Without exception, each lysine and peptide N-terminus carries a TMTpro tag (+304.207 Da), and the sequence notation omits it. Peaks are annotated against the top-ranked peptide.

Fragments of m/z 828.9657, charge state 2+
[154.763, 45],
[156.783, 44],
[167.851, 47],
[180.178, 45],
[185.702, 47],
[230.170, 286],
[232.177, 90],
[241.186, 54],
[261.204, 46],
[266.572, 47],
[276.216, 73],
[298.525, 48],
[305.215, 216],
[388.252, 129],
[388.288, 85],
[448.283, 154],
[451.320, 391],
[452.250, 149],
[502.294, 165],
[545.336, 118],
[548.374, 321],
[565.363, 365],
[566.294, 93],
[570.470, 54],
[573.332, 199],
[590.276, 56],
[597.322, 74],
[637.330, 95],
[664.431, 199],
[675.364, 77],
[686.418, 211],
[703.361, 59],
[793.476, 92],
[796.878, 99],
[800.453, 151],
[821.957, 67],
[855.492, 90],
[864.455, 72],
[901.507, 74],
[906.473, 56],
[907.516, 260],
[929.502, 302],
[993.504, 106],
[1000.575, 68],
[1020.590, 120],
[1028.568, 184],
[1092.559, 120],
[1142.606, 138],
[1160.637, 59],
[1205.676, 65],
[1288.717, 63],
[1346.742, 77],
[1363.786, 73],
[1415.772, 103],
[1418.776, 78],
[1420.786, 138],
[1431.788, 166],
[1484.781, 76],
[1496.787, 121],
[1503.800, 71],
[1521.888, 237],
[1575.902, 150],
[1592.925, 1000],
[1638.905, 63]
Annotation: 451.32 (y(1)+ +K) | 565.36 (y(2)+ +N) | 664.43 (y(3)+ +V) | 793.48 (y(4)+ +E) | 907.52 (y(5)+ +N) | 1020.59 (y(6)+ +L) | 1205.68 (y(8)+ +NA) | 452.25 (b(1)+ +M[+15.9949]) | 566.29 (b(2)+ +N) | 637.33 (b(3)+ +A) | 864.46 (b(5)+ +LN) | 993.50 (b(6)+ +E) | 1092.56 (b(7)+ +V) | 502.29 (y(6)-NH3++) | 573.33 (b(3)-CH4SO+) | 686.42 (b(4)-CH4SO+) | 800.45 (b(5)-CH4SO+) | 929.50 (b(6)-CH4SO+) | 1028.57 (b(7)-CH4SO+) | 1142.61 (b(8)-CH4SO+) | 305.22 (whole tag)
ID: M[+15.9949]NALNEVNK
Probability: 99%
Mods: oxidation on M1 | Precursor error: +0.4 ppm | Source protein: Ubiquitin carboxyl-terminal hydrolase 9X (Usp9x, P70398) | Precursor neutral mass: 1655.917 Da

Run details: The biological source of the sample is Mus musculus. Sample details: strain: C57BL/6J; genotype: wild type; mixed in run: ages 6, 15, 24 and 30 months. Protein cleavage by trypsin. Spectrometer: Orbitrap Fusion Lumos.